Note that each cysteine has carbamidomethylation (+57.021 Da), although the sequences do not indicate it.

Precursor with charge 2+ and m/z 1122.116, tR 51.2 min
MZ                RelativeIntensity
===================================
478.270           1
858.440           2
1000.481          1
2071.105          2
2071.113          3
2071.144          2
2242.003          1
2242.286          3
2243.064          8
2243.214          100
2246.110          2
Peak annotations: y18 (2071.113); b8 (858.440); prec (2243.214)
Top candidate: ATPVFENVKPMLSTPLEITR [possible, 60%]

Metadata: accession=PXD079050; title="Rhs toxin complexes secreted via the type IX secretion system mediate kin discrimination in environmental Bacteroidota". The origin of the sample is Chryseobacterium nematophagum. Recorded for this sample: material: culture supernatant (secreted proteins); time: overnight culture; extract: TCA precipitation. Proteins were subjected to digestion with trypsin. Acquisition instrument: timsTOF HT.